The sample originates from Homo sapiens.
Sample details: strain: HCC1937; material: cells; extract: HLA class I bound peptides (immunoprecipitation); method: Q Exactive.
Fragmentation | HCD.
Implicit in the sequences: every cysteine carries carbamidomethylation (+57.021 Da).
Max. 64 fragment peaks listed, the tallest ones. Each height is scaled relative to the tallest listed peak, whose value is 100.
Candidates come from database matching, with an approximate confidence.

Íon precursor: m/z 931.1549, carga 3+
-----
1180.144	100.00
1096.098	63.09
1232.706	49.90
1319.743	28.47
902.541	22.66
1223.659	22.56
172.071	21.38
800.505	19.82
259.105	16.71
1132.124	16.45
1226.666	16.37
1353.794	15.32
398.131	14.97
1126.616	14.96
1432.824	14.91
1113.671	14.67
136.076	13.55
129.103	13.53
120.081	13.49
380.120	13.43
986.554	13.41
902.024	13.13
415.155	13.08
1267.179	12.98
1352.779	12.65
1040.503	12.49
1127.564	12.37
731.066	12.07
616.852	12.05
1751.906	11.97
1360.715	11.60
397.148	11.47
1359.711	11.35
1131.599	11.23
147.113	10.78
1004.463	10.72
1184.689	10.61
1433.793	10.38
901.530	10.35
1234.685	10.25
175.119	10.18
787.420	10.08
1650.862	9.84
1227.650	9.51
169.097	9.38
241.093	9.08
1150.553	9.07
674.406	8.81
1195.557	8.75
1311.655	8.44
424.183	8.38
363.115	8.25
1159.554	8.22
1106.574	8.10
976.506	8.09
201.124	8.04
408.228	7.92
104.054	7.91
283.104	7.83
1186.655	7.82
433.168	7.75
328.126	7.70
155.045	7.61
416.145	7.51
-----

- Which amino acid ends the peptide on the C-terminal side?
  The residue is lysine (K).

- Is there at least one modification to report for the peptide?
  No, there is none to report.

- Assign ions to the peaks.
  147.11 [y1], 800.51 [y7], 901.53 [y8], 1232.71 [y11], 616.85 [y11^2], 1319.74 [y12], 1432.82 [y13], 1650.86 [y15], 1751.91 [y16], 1096.10 [y21^2], 1131.60 [y22^2], 1180.14 [y23^2], 1223.66 [y24^2], 1267.18 [y25^2], 172.07 [b2], 259.11 [b3], 433.17 [b5], 1040.50 [b12], 129.10 [y1-18], 155.05 [b2-17], 241.09 [b3-18], 328.13 [b4-18], 415.16 [b5-18], 416.15 [b5-17], 169.10 [internal PA], 201.12 [internal SI], 408.23 [internal PAPAA], 104.05 [imm M], 120.08 [imm F]

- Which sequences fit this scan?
  GNSSSPAPAASITSMLSPSFTPTSVIRK
Chance of being right: 90%